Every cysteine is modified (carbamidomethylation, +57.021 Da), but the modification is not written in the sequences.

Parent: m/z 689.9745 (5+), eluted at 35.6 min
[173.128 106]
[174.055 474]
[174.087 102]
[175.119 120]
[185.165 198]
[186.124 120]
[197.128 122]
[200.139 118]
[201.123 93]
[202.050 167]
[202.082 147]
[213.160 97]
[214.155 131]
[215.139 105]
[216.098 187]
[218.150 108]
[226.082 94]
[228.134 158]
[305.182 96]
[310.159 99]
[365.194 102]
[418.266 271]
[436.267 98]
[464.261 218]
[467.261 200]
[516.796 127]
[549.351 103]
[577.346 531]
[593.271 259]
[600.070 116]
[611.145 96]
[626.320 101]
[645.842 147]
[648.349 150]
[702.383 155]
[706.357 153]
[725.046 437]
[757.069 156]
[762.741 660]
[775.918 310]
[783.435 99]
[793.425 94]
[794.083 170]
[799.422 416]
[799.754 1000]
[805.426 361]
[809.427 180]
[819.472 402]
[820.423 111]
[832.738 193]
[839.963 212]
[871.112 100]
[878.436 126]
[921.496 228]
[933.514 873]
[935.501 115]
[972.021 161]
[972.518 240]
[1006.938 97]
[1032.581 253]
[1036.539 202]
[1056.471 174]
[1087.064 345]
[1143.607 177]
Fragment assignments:
* 933.514 = b8
* 762.741 = y20(3+)
* 577.346 = b5
* 725.046 = y19(3+)
* 819.472 = b7
* 805.426 = y21(3+)
* 1087.064 = y19(2+)
* 775.918 = y14(2+)
* 418.266 = y4
* 1032.581 = b9
* 972.518 = y17(2+) M+1
* 921.496 = y16(2+)
* 464.261 = b4
* 839.963 = y15(2+)
* 1036.539 = y18(2+)
* 467.261 = b8(2+)
* 185.165 = a2
* 216.098 = internal NT
* 1143.607 = y20(2+)
* 972.021 = y17(2+)
* 228.134 = internal VQ
* 702.383 = y13(2+)
* 648.349 = y17(3+)
* 645.842 = y12(2+)
* 202.082 = internal NS
* 516.796 = b9(2+)
* 197.128 = internal LT-H2O
* 200.139 = y2-H2O
* 218.150 = y2
* 215.139 = internal LT
* 549.351 = a5
* 174.087 = internal NS-CO
* 365.194 = internal NHL
* 436.267 = a4
* 213.160 = b2
* 305.182 = y3
* 201.123 = y2-NH3
Possible sequences:
1. IVNHLIENVQLTETYKFIGNTKRNSDISAK [confident]
Precursor error: -0.1 ppm
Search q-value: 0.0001
Measured neutral mass: 3444.836 Da
Order not fixed by the main ion series: I1-V2, N3-H4, I6-E7, G19-D26, A29-K30

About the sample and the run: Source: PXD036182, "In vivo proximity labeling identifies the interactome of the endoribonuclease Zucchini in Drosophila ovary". The sample derives from Drosophila melanogaster. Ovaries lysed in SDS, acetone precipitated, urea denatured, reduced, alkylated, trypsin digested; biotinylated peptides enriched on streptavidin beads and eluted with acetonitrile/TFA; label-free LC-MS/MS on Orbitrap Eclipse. The sample: material: ovary; genotype: transgenic Zucchini-TurboID; treatment: bait: Zucchini-TurboID; extract: streptavidin-enriched biotinylated peptides. Enzyme: trypsin. Fragmentation by HCD; spectra measured on Orbitrap Eclipse.